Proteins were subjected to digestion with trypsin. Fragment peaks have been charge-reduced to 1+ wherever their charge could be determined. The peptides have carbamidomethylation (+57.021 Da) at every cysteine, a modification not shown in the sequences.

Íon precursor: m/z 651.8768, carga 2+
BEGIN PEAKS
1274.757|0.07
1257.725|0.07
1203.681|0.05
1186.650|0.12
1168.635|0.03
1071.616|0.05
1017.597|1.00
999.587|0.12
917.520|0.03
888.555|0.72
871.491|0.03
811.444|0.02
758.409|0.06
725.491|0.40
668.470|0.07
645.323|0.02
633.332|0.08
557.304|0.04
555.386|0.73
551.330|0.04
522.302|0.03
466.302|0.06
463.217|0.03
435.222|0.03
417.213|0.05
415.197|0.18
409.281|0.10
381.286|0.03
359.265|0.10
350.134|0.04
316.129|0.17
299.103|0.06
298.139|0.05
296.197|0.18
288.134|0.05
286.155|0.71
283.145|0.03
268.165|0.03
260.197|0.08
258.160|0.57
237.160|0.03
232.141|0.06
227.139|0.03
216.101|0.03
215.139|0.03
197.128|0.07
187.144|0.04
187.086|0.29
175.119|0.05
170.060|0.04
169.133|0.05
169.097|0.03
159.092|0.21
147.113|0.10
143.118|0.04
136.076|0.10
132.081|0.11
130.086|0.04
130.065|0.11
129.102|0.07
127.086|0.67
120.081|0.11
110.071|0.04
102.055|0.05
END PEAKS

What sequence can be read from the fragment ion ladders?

The precursor ion at m/z 651.8768 carries charge 2+, so its neutral mass is 1301.739 Da.

y series, C-terminal end first, starting from the mass of water plus a proton (19.018):
y1 147.113: +128.095 = K
y2 260.197: +113.084 = L/I
y3 359.265: +99.068 = V
y5 555.386: +196.121 = a gap that fits P + V (order open)
y6 668.470: +113.084 = L/I
y7 725.491: +57.021 = G
y8 888.555: +163.064 = Y
y9 1017.597: +129.042 = E
y10 1203.681: +186.084 = W
From the last y ion to the intact peptide (MH+): 99.07 = V

b series, N-terminal end first, starting from the mass of a proton (1.007):
b2 286.155: +285.148 = a gap that fits E + R, or V + W (order open)
b3 415.197: +129.042 = E

These steps get as far as VWEYGL[196.121 Da]VLK, leaving the gaps open. L = Leu or Ile.

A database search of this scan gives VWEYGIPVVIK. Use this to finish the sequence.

PV accounts for the 196.121 gap (calc. 196.121).
The whole peptide comes to 1301.738 Da, against 1301.739 measured.

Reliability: 99%
Marked peaks: 102.06 -> E immonium, 129.10 -> y1-H2O, 130.09 -> y1-NH3, 136.08 -> Y immonium, 147.11 -> y1, 159.09 -> W immonium, 169.13 -> int(PV-CO), 197.13 -> int(PV), 258.16 -> a2, 260.20 -> y2, 268.17 -> int(GIP), 286.16 -> b2, 288.13 -> int(WE-CO), 296.20 -> int(PVV), 316.13 -> int(WE), 350.13 -> int(EYG), 359.27 -> y3, 409.28 -> int(IPVV), 415.20 -> b3, 463.22 -> int(EYGI), 555.39 -> y5, 668.47 -> y6, 725.49 -> y7, 888.56 -> y8, 999.59 -> y9-H2O, 1017.60 -> y9, 1186.65 -> y10-NH3, 1203.68 -> y10